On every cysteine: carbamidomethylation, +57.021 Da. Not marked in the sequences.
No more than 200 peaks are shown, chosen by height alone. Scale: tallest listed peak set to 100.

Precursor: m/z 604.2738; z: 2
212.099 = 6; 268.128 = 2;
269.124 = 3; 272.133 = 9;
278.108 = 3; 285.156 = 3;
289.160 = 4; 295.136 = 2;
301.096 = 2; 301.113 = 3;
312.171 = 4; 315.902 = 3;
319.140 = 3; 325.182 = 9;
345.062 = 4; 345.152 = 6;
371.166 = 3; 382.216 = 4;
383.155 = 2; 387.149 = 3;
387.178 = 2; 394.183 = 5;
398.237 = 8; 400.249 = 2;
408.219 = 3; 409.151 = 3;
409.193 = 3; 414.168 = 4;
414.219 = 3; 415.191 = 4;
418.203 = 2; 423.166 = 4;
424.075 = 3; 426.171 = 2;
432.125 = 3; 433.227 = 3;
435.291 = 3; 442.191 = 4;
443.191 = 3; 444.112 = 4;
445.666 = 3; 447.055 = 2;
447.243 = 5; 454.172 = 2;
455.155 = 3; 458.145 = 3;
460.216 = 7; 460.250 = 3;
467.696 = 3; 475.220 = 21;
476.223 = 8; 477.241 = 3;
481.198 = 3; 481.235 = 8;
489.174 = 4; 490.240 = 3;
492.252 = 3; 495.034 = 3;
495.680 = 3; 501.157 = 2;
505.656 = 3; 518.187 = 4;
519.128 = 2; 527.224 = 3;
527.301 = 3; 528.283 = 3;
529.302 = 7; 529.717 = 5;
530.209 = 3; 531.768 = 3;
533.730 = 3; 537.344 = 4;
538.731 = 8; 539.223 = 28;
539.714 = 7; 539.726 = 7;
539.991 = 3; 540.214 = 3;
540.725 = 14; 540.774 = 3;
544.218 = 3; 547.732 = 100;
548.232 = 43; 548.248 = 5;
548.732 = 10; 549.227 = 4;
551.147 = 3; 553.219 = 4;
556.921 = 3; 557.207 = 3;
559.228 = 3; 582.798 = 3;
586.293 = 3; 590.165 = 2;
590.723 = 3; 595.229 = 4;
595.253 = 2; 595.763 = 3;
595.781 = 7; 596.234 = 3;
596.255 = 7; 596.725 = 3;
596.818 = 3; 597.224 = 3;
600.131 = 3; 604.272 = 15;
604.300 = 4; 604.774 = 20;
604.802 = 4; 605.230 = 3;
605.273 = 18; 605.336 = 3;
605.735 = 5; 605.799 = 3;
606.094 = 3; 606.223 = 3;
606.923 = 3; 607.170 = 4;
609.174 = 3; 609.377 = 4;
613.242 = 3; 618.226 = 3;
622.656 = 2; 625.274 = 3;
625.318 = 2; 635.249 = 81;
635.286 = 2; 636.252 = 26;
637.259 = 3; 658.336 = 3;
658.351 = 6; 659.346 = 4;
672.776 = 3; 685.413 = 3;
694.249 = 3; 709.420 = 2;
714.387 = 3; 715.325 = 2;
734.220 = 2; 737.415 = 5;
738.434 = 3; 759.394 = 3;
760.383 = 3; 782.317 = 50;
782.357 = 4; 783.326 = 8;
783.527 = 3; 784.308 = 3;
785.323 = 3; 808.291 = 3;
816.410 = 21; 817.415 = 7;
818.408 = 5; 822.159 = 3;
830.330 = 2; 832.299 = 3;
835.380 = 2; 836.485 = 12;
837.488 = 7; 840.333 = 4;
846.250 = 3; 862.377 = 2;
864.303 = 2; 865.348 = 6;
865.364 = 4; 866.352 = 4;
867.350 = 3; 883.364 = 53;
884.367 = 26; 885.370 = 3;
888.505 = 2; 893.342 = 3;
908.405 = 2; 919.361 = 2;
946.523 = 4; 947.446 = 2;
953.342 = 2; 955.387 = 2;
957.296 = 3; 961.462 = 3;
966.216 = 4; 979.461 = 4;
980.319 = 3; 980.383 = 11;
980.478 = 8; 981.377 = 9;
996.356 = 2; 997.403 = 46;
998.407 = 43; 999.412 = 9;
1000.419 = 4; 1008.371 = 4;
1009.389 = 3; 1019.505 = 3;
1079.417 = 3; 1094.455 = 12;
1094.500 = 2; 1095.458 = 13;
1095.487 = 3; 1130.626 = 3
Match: LPNTFCGENR (very strong, 99%)
PTMs: only the fixed ones
Calculated mass: 1206.5452 Da
Precursor mass error: -10.0 ppm
Backbone bonds with an ion: 8 of 9
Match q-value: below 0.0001
Neutral mass: 1206.533 Da
Annotated peaks:
212.099	int PN
272.133	y2-NH3
289.160	y2
301.113	int GEN
325.182	b3
408.219	b4-H2O
409.151	int TFC
418.203	y3
460.216	int PNTF
475.220	y4
476.223	y4 13C
538.731	y9-H2O(2+)
539.223	y9-NH3(2+)
539.726	y9-NH3(2+) 13C
547.732	y9(2+)
548.232	y9(2+) 13C
548.732	y9(2+) 13C2
595.763	prec-NH3(2+)
604.272	prec(2+)
604.774	prec(2+) 13C
605.273	prec(2+) 13C2
618.226	y5-NH3
635.249	y5
636.252	y5 13C
637.259	y5 13C2
782.317	y6
783.326	y6 13C
865.348	y7-H2O
866.352	y7-H2O 13C
867.350	y7-H2O 13C2
883.364	y7
884.367	y7 13C
885.370	y7 13C2
980.383	y8-NH3
997.403	y8
998.407	y8 13C
999.412	y8 13C2
1000.419	y8 13C3
1094.455	y9
1095.458	y9 13C

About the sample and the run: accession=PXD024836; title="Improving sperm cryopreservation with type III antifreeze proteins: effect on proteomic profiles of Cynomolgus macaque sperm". Sample conditions: organism: Macaca fascicularis; material: sperm. The peptides come from proteins digested with trypsin. The spectra were recorded on timsTOF Pro.